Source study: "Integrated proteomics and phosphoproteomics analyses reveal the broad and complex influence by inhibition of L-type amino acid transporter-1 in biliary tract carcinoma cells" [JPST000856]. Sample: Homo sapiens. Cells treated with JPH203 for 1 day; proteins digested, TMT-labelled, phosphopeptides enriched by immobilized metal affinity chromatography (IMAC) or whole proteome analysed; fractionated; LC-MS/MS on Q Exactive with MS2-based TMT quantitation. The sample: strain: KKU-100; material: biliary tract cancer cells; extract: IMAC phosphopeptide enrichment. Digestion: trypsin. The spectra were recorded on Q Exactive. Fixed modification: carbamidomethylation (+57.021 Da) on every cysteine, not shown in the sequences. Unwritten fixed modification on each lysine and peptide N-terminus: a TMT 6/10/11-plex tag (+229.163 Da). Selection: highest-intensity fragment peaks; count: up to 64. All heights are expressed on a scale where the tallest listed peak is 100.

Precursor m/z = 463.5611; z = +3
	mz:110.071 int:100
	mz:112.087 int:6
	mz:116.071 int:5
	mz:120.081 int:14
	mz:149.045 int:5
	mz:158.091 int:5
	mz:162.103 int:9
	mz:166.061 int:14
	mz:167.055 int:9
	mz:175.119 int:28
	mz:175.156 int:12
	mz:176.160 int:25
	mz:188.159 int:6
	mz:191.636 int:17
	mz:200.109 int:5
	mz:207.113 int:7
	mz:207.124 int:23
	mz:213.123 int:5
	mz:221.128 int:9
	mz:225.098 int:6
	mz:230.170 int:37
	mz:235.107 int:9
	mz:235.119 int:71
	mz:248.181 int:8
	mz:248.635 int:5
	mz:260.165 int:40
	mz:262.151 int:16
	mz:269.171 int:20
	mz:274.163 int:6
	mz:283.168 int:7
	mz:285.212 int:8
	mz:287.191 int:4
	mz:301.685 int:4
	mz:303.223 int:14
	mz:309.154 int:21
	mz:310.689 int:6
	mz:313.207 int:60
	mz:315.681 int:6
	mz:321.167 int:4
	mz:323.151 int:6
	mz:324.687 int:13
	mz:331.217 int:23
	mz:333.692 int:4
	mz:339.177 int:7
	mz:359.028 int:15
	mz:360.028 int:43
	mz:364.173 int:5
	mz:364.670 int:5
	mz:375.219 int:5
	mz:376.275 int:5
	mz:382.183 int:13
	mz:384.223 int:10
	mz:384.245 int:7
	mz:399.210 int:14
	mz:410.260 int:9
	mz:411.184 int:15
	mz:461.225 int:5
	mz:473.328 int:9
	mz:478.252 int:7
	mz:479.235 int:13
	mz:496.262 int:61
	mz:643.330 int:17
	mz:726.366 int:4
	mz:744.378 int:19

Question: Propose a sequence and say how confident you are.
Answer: T[Phospho]PHTFPHSR
Assignment confidence: secure

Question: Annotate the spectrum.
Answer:
m/z 110.071: Imm-H
m/z 112.087: Imm-R-NH3
m/z 120.081: Imm-F
m/z 158.091: y1-NH3
m/z 175.119: y1
m/z 200.109: y3(2+)
m/z 230.170: cleaved tag
m/z 248.635: y4(2+)
m/z 262.151: y2
m/z 274.163: b3-H3PO4(2+)
m/z 323.151: b3(2+)
m/z 324.687: b4-H3PO4(2+)
m/z 364.670: b4-H2O(2+)
m/z 382.183: y3-NH3
m/z 399.210: y3
m/z 410.260: b2-H3PO4
m/z 411.184: b1
m/z 478.252: y4-H2O
m/z 479.235: y4-NH3
m/z 496.262: y4
m/z 643.330: y5
m/z 726.366: y6-H2O
m/z 744.378: y6